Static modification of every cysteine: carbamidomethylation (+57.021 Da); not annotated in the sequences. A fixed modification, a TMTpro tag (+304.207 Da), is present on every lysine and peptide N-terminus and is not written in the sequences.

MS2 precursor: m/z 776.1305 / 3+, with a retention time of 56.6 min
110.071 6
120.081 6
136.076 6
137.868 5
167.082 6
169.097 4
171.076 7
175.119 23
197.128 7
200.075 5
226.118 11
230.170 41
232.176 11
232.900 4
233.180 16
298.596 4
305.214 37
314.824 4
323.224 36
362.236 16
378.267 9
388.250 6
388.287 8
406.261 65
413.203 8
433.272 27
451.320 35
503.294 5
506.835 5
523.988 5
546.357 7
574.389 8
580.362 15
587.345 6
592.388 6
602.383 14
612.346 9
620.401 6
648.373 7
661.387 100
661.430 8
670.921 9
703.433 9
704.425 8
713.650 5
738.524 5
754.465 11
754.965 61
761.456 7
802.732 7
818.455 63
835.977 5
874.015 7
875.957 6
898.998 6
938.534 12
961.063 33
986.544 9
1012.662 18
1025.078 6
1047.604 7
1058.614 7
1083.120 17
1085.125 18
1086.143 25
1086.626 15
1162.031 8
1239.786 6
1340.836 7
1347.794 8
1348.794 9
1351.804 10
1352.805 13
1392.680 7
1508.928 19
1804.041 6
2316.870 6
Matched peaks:
y1+ 451.32
y2+ 580.36
y3+ 1012.66
y3++ 506.84
y6+ 1239.79
y6++ 620.40
y7+ 1340.84
y7++ 670.92
y9+ 1508.93
y9++ 754.97
y13++ 961.06
b1+ 406.26
b3+ 602.38
b4+ 703.43
b5+ 818.46
b7+ 986.54
b12++ 874.02
b13++ 938.53
a1+ 378.27
a3+ 574.39
internal-PVTD 413.20
whole tag 305.21
Proposed sequence: TPVTDPATGAVKEK [0.99]
Modified residues: only the fixed ones
Calculated monoisotopic mass: 2325.3725 Da
Mass error: -1.2 ppm
Explained intensity: 42%
From protein: Very long-chain specific acyl-CoA dehydrogenase, mitochondrial (ACADVL, P49748)
Organism: Homo sapiens
Observed mass: 2325.370 Da

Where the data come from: Sample organism: Homo sapiens. Protein cleavage by trypsin. How were the spectra acquired? On Orbitrap Exploris 480, using HCD.